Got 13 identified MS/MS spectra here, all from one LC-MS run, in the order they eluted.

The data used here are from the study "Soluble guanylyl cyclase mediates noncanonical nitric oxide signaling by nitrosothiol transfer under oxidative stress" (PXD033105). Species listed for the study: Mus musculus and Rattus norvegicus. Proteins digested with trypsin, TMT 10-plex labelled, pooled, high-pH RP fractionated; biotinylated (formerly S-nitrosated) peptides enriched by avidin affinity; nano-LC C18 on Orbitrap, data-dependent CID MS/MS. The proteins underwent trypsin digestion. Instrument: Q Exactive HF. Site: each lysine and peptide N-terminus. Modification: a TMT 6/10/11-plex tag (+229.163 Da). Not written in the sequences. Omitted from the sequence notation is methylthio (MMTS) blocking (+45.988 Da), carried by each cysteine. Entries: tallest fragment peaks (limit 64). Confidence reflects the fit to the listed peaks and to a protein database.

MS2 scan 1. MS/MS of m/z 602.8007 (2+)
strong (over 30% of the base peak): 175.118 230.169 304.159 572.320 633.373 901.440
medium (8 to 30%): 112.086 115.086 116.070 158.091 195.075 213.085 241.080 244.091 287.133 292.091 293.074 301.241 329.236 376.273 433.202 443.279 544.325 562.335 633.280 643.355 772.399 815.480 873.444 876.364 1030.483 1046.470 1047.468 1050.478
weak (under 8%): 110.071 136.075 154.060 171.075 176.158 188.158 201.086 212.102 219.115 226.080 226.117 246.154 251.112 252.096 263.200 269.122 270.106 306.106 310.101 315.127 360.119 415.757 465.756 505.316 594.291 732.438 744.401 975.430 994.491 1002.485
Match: VNEAEEER
How sure: 0.99
Competing matches: none found
Intensity explained: 64%
Annotation: 230.169 [tag ion], 304.159 [y(2)], 175.118 [y(1)], 901.440 [b(6)], 572.320 [b(3)], 329.236 [b(1)], 772.399 [b(5)], 158.091 [y(1)-NH3], 301.241 [a(1)], 643.355 [b(4)], 443.279 [b(2)], 544.325 [a(3)], 244.091 [NE internal], 876.364 [y(7)], 287.133 [y(2)-NH3], 1030.483 [b(7)], 433.202 [y(3)], 873.444 [a(6)], 112.086 [Imm-R-NH3], 633.280 [y(5)], 315.127 [NEA internal], 594.291 [precursor-NH3++], 226.080 [NE-H2O internal], 744.401 [a(5)], 1002.485 [a(7)], 201.086 [EA internal]

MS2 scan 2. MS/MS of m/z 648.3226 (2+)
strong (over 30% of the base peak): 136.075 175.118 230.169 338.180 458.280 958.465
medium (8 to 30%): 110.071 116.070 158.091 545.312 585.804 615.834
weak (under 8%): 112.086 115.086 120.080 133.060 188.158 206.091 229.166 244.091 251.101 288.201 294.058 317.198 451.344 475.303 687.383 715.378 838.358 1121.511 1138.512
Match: LDQEQDYR
How sure: 0.95
Competing matches: none found
Intensity explained: 76%
Annotation: 338.180 [y(2)], 230.169 [tag ion], 958.465 [b(6)], 175.118 [y(1)], 136.075 [Imm-Y], 458.280 [b(2)], 158.091 [y(1)-NH3], 715.378 [b(4)], 838.358 [y(6)], 1121.511 [b(7)], 687.383 [a(4)], 244.091 [DQ internal], 112.086 [Imm-R-NH3]

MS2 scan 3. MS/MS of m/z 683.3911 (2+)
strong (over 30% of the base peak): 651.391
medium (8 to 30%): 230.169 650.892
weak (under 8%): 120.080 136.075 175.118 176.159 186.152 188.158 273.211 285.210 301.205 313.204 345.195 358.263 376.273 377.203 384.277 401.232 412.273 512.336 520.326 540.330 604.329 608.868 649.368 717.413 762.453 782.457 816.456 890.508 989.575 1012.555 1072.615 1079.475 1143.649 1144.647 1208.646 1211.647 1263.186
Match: M[+15.9949]VQLEGSK
How sure: 0.90
Competing matches: none found
Intensity explained: 75%
Annotation: 651.391 [precursor-CH4SO++], 230.169 [tag ion], 358.263 [y(1)-H2O], 520.326 [y(3)], 412.273 [b(2)-CH4SO], 540.330 [b(3)-CH4SO], 989.575 [y(7)], 649.368 [y(4)], 762.453 [y(5)], 376.273 [y(1)], 377.203 [b(1)], 604.329 [b(3)], 717.413 [b(4)], 782.457 [b(5)-CH4SO], 890.508 [y(6)]

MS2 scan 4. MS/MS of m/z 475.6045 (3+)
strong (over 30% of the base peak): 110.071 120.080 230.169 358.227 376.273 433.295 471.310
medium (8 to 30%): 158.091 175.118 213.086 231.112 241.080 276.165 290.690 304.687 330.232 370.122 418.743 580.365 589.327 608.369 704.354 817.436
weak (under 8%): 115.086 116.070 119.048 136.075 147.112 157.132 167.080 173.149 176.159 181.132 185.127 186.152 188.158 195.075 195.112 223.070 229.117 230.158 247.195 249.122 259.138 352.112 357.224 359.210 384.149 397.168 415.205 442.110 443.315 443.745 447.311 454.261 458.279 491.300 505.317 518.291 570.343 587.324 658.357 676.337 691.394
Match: QLHIDALETR
How sure: 0.99
Competing matches: none found
Intensity explained: 45%
Annotation: 110.071 [Imm-H], 230.169 [tag ion], 358.227 [b(1)], 471.310 [b(2)], 704.354 [y(6)], 330.232 [a(1)], 276.165 [y(2)], 589.327 [y(5)], 304.687 [b(3)++], 608.369 [b(3)], 175.118 [y(1)], 418.743 [b(5)++], 817.436 [y(7)], 158.091 [y(1)-NH3], 443.315 [a(2)], 518.291 [y(4)], 454.261 [b(6)++], 259.138 [y(2)-NH3]

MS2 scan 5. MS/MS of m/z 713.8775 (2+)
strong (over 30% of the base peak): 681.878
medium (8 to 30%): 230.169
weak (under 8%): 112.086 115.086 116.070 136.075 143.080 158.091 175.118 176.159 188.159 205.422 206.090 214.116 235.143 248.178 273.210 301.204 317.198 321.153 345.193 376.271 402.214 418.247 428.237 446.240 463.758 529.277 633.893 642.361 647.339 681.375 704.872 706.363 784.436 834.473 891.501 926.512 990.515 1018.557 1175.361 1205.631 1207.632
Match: DTM[+15.9949]LAAAAVYR
How sure: 0.99
Competing matches: none found
Intensity explained: 76%
Annotation: 681.878 [precursor-CH4SO++], 230.169 [tag ion], 136.075 [Imm-Y], 175.118 [y(1)], 345.193 [b(1)], 321.153 [y(2)-NH3], 1018.557 [y(10)-CH4SO], 317.198 [a(1)], 926.512 [b(8)-CH4SO], 158.091 [y(1)-NH3], 529.277 [b(3)-CH4SO], 706.363 [b(4)], 418.247 [a(2)], 784.436 [b(6)-CH4SO], 446.240 [b(2)], 642.361 [b(4)-CH4SO], 704.872 [precursor-H2O++], 428.237 [b(2)-H2O], 834.473 [y(8)], 990.515 [b(8)], 112.086 [Imm-R-NH3]

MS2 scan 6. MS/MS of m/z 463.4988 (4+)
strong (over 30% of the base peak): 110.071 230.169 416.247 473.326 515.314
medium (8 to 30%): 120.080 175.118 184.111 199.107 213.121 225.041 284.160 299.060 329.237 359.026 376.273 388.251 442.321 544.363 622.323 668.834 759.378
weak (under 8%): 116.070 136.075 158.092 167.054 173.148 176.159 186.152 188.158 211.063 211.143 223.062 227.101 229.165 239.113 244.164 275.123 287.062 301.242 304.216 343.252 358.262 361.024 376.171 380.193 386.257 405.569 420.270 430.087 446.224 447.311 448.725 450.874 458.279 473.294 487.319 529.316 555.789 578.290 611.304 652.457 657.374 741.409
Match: WVPEITHHCPK
How sure: 0.99
Competing matches: none found
Intensity explained: 63%
Annotation: 230.169 [tag ion], 110.071 [Imm-H], 473.326 [y(2)], 416.247 [b(1)], 515.314 [b(2)], 376.273 [y(1)], 622.323 [y(3)], 388.251 [a(1)], 668.834 [y(9)++], 759.378 [y(4)], 199.107 [PE-CO internal], 376.171 [THH internal], 227.101 [PE internal], 239.113 [TH internal], 741.409 [b(4)], 555.789 [y(7)++], 380.193 [y(4)++], 275.123 [HH internal], 358.262 [y(1)-H2O], 611.304 [y(8)-H2O++], 578.290 [PEITH internal], 487.319 [a(2)], 448.725 [y(5)++], 287.062 [HC internal], 446.224 [y(9)+++]

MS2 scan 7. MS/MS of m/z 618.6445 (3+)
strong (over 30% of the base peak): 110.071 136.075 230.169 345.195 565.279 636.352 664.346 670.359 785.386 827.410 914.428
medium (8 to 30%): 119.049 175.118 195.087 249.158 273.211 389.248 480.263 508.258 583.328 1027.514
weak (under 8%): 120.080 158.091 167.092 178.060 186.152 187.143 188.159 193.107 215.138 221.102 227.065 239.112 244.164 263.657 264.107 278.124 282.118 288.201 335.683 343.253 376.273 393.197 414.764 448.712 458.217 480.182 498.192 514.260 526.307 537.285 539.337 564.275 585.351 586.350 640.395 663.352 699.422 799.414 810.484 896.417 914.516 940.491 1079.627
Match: DYGVYLEDSGHTLR
How sure: 0.99
Competing matches: none found
Intensity explained: 89%
Annotation: 136.075 [Imm-Y], 565.279 [b(3)], 664.346 [b(4)], 827.410 [b(5)], 345.195 [b(1)], 110.071 [Imm-H], 914.428 [y(8)], 636.352 [a(4)], 785.386 [y(7)], 670.359 [y(6)], 230.169 [tag ion], 508.258 [b(2)], 175.118 [y(1)], 480.263 [a(2)], 1027.514 [y(9)], 583.328 [y(5)], 195.087 [GH internal], 389.248 [y(3)], 896.417 [y(8)-H2O], 940.491 [b(6)], 799.414 [a(5)], 187.143 [TL-CO internal], 514.260 [y(9)++], 167.092 [GH-CO internal], 239.112 [HT internal], 537.285 [a(3)], 288.201 [y(2)], 335.683 [y(6)++], 215.138 [TL internal], 158.091 [y(1)-NH3], 448.712 [y(8)-H2O++], 526.307 [y(4)], 282.118 [SGH internal], 264.107 [SGH-H2O internal], 221.102 [HT-H2O internal], 263.657 [y(4)++], 393.197 [y(7)++]

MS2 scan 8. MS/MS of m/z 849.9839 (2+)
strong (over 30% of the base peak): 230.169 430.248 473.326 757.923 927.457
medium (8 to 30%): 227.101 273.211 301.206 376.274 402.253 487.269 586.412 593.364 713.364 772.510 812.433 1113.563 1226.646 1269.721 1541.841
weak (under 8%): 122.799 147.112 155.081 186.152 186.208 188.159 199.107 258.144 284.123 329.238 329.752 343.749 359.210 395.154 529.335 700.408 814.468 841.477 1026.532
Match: AEGPEVDVSLPK
How sure: 0.99
Competing matches: none found
Intensity explained: 77%
Annotation: 230.169 [tag ion], 473.326 [y(2)], 430.248 [b(2)], 927.457 [b(7)], 487.269 [b(3)], 301.206 [b(1)], 1226.646 [b(10)], 713.364 [b(5)], 227.101 [PE internal], 376.274 [y(1)], 402.253 [a(2)], 772.510 [y(5)], 273.211 [a(1)], 1113.563 [b(9)], 586.412 [y(3)], 1269.721 [y(10)], 812.433 [b(6)], 841.477 [precursor-NH3++], 155.081 [GP internal], 284.123 [EGP internal], 1026.532 [b(8)], 199.107 [PE-CO internal]

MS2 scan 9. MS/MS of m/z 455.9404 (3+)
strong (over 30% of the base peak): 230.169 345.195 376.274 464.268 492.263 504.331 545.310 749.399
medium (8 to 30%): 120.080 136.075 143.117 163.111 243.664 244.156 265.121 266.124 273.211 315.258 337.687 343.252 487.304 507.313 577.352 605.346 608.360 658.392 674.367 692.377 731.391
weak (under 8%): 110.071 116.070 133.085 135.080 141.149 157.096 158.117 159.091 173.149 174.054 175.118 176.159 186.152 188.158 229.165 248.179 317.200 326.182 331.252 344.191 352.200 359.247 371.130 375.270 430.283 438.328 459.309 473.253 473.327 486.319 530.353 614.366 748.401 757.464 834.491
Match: DFLSGIQK
How sure: 0.99
Competing matches: none found
Intensity explained: 68%
Annotation: 504.331 [y(2)], 376.274 [y(1)], 230.169 [tag ion], 345.195 [b(1)], 749.399 [b(5)], 492.263 [b(2)], 464.268 [a(2)], 605.346 [b(3)], 487.304 [y(2)-NH3], 120.080 [Imm-F], 692.377 [b(4)], 674.367 [b(4)-H2O], 731.391 [b(5)-H2O], 244.156 [y(2)-NH3++], 577.352 [a(3)], 317.200 [a(1)], 486.319 [y(2)-H2O], 359.247 [y(1)-NH3]

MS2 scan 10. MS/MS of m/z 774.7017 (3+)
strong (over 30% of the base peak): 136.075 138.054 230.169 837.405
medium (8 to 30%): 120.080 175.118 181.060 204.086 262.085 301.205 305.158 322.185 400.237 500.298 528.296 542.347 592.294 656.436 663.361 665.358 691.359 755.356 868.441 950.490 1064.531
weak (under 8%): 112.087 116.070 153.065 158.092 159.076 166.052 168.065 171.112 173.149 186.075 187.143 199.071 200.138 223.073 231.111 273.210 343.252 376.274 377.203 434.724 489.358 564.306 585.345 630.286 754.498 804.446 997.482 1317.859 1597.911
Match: M[+15.9949]SQYLENM[+15.9949]NIGDTIEFR
How sure: 0.99
Competing matches: none found
Intensity explained: 67%; Protein: NADH-cytochrome b5 reductase 3 (Cyb5r3, P20070)
Annotation: 230.169 [tag ion], 837.405 [y(7)], 136.075 [Imm-Y], 592.294 [b(3)], 755.356 [b(4)], 528.296 [b(3)-CH4SO], 120.080 [Imm-F], 665.358 [y(5)], 322.185 [y(2)], 1064.531 [y(9)], 691.359 [b(4)-CH4SO], 175.118 [y(1)], 950.490 [y(8)], 262.085 [NM[+15.9949] internal], 868.441 [b(5)], 400.237 [b(2)-CH4SO], 305.158 [y(2)-NH3], 997.482 [b(6)], 171.112 [IG internal], 564.306 [y(4)], 804.446 [b(5)-CH4SO], 377.203 [b(1)], 158.092 [y(1)-NH3], 112.087 [Imm-R-NH3]

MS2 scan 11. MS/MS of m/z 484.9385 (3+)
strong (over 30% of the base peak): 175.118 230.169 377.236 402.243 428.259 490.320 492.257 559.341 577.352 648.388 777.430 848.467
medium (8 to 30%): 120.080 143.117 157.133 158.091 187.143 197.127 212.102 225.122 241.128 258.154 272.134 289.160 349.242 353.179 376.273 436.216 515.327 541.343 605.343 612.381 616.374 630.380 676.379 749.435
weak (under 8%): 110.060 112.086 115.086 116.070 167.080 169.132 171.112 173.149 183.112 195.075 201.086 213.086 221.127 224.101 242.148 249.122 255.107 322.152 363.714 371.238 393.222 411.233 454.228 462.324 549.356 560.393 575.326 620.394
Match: FLSAEAIGIM[+15.9949]R
How sure: 0.99
Competing matches: none found
Intensity explained: 68%
Annotation: 428.259 [y(4)-CH4SO], 777.430 [b(5)], 230.169 [tag ion], 492.257 [y(4)], 377.236 [b(1)], 577.352 [b(3)], 175.118 [y(1)], 648.388 [b(4)], 848.467 [b(6)], 490.320 [b(2)], 559.341 [b(3)-H2O], 541.343 [y(5)-CH4SO], 349.242 [a(1)], 612.381 [y(6)-CH4SO], 158.091 [y(1)-NH3], 143.117 [IG-CO internal], 630.380 [b(4)-H2O], 605.343 [y(5)], 258.154 [y(2)-CH4SO], 676.379 [y(6)], 120.080 [Imm-F], 749.435 [a(5)], 371.238 [y(3)-CH4SO], 462.324 [a(2)], 620.394 [a(4)], 201.086 [AE internal], 171.112 [IG internal], 242.148 [AIG internal], 322.152 [y(2)], 549.356 [a(3)], 112.086 [Imm-R-NH3]

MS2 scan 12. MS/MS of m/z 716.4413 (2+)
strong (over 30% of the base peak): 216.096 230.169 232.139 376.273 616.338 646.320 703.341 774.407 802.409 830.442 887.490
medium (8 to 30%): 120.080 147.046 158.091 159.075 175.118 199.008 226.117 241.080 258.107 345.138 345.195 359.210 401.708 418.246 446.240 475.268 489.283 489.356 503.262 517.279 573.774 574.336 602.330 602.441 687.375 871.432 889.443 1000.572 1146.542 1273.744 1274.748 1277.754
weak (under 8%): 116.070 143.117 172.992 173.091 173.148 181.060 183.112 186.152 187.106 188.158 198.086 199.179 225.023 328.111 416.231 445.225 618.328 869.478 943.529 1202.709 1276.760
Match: EGSVLDILK
How sure: 0.90
Competing matches: none found
Intensity explained: 22%
Annotation: 230.169 [tag ion], 376.273 [y(1)], 830.442 [b(6)], 503.262 [b(3)], 602.441 [y(3)], 602.330 [b(4)], 574.336 [a(4)], 475.268 [a(3)], 489.356 [y(2)], 359.210 [b(1)], 943.529 [b(7)], 416.231 [b(2)]

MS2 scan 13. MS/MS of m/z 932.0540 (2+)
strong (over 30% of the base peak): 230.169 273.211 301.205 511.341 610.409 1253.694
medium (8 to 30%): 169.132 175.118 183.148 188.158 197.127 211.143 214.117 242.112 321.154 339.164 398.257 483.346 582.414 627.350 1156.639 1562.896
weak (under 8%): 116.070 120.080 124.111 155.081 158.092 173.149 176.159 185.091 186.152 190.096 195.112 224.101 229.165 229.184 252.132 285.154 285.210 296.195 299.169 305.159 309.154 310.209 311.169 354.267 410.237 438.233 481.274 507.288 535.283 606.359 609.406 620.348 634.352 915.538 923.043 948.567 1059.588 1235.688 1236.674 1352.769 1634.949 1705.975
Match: APLVPPGSPVVNALFR
How sure: 0.99
Competing matches: none found
Intensity explained: 90%
Annotation: 1253.694 [y(12)], 230.169 [tag ion], 610.409 [b(4)], 301.205 [b(1)], 511.341 [b(3)], 273.211 [a(1)], 1562.896 [y(15)], 627.350 [y(12)++], 582.414 [a(4)], 398.257 [b(2)], 483.346 [a(3)], 183.148 [PL-CO internal], 169.132 [VP-CO internal], 211.143 [PL internal], 339.164 [PPGS internal], 197.127 [VP internal], 175.118 [y(1)], 242.112 [PGS internal], 1156.639 [y(11)], 214.117 [VN internal], 120.080 [Imm-F], 1352.769 [y(13)], 1236.674 [y(12)-NH3], 224.101 [PGS-H2O internal], 410.237 [PVVN internal], 155.081 [PG internal], 158.092 [y(1)-NH3], 305.159 [y(2)-NH3], 915.538 [y(8)], 252.132 [PPG internal], 296.195 [PVV internal], 285.154 [VNA internal], 1059.588 [y(10)], 438.233 [PGSPV internal], 535.283 [PPGSPV internal], 923.043 [precursor-H2O++], 1235.688 [y(12)-H2O], 481.274 [PVVNA internal], 195.112 [PP internal], 185.091 [SP internal], 620.348 [y(5)], 310.209 [PLV internal], 948.567 [b(8)], 299.169 [NAL internal]